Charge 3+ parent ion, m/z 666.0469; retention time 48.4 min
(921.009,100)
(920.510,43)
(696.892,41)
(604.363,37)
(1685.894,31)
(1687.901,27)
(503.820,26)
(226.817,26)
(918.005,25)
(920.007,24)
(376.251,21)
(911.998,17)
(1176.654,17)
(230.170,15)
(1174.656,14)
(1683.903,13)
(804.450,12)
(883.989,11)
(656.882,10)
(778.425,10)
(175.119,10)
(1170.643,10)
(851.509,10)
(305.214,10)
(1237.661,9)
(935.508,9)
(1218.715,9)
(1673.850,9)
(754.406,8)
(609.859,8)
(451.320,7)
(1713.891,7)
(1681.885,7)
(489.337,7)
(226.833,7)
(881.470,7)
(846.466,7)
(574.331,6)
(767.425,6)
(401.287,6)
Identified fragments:
175.119: y1
305.214: tag ion
376.251: b1
489.337: b2
503.820: y6^2
574.331: y5
604.363: b3
609.859: y8^2
696.892: y10^2
754.406: y11^2
778.425: b5
804.450: b10^2
1218.715: y8
Hits: {"(tmtpro)-AIDSSPDK(tmtpro)ANLTR": 0.99}
Modifications: a TMTpro tag on the N-terminus and a TMTpro tag on K8; Elemental formula: C73[13C]14H148N20[15N]4O28; Bonds covered: 8 of 12; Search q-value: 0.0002; Observed mass: 1995.119 Da

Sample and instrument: enzyme=trypsin. The peptides were measured on Orbitrap Fusion Lumos.